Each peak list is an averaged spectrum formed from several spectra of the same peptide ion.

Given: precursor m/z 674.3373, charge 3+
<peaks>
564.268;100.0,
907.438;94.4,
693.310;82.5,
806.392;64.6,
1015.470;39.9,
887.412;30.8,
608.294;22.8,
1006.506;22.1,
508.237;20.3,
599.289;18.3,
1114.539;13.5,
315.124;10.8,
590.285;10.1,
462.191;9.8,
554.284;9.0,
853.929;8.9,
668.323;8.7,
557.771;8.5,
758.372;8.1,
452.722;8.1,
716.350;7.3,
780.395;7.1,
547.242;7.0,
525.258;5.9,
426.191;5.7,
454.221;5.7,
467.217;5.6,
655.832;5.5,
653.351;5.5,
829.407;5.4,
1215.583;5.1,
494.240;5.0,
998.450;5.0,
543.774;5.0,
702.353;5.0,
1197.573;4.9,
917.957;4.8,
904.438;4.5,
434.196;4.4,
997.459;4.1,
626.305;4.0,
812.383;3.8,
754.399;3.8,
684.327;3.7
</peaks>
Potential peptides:
1) ADQFKPAEQVTLEPYER [secure]
PTMs: none
Share of listed intensity explained: 92%
Cleavages seen: 12 of 16
What each peak is:
- b3, 315.124
- internal PAEQ, 426.191
- a4, 434.196
- y7^2, 454.221
- b4, 462.191
- y3, 467.217
- b9^2, 508.237
- internal PAEQV, 525.258
- y4-NH3, 547.242
- b10^2, 557.771
- y4, 564.268
- b5, 590.285
- b11-H2O^2, 599.289
- b11^2, 608.294
- internal PAEQVT, 626.305
- b12-H2O^2, 655.832
- prec-H2O^3, 668.323
- y5, 693.310
- y12^2, 716.350
- b7, 758.372
- y13^2, 780.395
- y6, 806.392
- y14^2, 853.929
- b8, 887.412
- y7, 907.438
- y15^2, 917.957
- b9-H2O, 997.459
- b9-NH3, 998.450
- y8, 1006.506
- b9, 1015.470
- b10, 1114.539
- b11-H2O, 1197.573
- b11, 1215.583

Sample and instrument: This one is from Zea mays. MS/MS fragmentation: CID.